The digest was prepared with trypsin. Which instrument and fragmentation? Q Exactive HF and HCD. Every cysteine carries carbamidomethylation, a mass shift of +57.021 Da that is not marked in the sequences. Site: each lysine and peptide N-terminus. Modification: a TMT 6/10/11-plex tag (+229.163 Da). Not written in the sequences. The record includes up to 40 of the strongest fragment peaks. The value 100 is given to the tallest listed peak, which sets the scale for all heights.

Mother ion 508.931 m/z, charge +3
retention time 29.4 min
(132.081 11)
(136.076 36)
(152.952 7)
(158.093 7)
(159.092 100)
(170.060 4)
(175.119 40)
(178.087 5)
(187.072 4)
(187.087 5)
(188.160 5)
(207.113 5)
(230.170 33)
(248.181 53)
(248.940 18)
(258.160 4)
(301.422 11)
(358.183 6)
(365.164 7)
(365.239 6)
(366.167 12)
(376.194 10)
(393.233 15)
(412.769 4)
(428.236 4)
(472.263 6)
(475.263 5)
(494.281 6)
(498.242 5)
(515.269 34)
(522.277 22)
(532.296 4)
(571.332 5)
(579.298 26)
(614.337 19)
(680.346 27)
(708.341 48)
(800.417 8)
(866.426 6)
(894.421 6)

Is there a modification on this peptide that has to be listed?
No.

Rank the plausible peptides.
YEGEWVSNRR [confident, 99%]

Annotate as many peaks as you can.
159.09 Imm-W, 708.34 b4, 175.12 y1, 136.08 Imm-Y, 515.27 y4-NH3, 230.17 intact tag, 680.35 a4, 579.30 b3, 522.28 b2, 614.34 y5-NH3, 393.23 b1, 800.42 y6-NH3, 158.09 y1-NH3, 866.43 a5, 894.42 b5, 358.18 internal SNR, 494.28 a2, 365.24 a1, 187.07 internal EG, 428.24 y3-NH3, 532.30 y4

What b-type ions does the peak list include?
b1, b2, b3, b4 and b5.

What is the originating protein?
Junctophilin-3 (Jph3, Q9ET77), residues 311 to 320.

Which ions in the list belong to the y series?
y1 and y4.

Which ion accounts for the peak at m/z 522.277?
Peak m/z 522.277 -> b2: the first 2 residues (YE), charge 1+.